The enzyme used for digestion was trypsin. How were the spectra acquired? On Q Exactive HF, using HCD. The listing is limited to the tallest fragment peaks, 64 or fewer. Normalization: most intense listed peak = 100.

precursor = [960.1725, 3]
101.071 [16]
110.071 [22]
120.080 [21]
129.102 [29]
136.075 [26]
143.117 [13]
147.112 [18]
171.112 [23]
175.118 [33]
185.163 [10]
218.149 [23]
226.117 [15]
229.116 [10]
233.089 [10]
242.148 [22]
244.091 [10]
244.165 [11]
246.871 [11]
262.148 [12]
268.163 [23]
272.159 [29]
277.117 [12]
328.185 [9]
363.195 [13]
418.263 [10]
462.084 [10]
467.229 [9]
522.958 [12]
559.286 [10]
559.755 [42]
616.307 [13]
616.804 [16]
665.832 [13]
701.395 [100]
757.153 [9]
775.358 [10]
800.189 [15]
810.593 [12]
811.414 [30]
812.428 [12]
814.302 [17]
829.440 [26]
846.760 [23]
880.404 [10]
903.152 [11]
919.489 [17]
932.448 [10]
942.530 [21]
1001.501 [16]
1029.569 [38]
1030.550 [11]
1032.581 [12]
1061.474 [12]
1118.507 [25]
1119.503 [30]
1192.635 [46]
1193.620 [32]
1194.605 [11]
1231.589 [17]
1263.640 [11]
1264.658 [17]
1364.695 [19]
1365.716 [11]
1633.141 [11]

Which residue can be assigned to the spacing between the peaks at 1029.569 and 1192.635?
Gap: 163.066 | Match: tyrosine (Y) | Residue mass: 163.063

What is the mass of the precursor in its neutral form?
The m/z less the proton mass (1.00728), all multiplied by 3, is 2877.496 Da.

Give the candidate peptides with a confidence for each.
TGLVM[Oxidation]QETGQGLVALTAYSLQPQLTSR [0.99]

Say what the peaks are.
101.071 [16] Q immonium
110.071 [22] ?
120.080 [21] ?
129.102 [29] ?
136.075 [26] Y immonium
143.117 [13] ?
147.112 [18] ?
171.112 [23] ?
175.118 [33] y1
185.163 [10] ?
218.149 [23] ?
226.117 [15] ?
229.116 [10] ?
233.089 [10] ?
242.148 [22] ?
244.091 [10] ?
244.165 [11] a3
246.871 [11] ?
262.148 [12] y2
268.163 [23] ?
272.159 [29] b3
277.117 [12] ?
328.185 [9] ?
363.195 [13] y3
418.263 [10] ?
462.084 [10] ?
467.229 [9] ?
522.958 [12] ?
559.286 [10] ?
559.755 [42] ?
616.307 [13] ?
616.804 [16] ?
665.832 [13] ?
701.395 [100] y6
757.153 [9] ?
775.358 [10] b7
800.189 [15] ?
810.593 [12] ?
811.414 [30] ?
812.428 [12] y7-17
814.302 [17] ?
829.440 [26] y7
846.760 [23] ?
880.404 [10] ?
903.152 [11] ?
919.489 [17] ?
932.448 [10] ?
942.530 [21] y8
1001.501 [16] ?
1029.569 [38] y9
1030.550 [11] ?
1032.581 [12] ?
1061.474 [12] b10
1118.507 [25] b11
1119.503 [30] b11 iso1
1192.635 [46] y10
1193.620 [32] ?
1194.605 [11] ?
1231.589 [17] b12
1263.640 [11] y11
1264.658 [17] ?
1364.695 [19] y12
1365.716 [11] ?
1633.141 [11] ?

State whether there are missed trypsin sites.
It has none.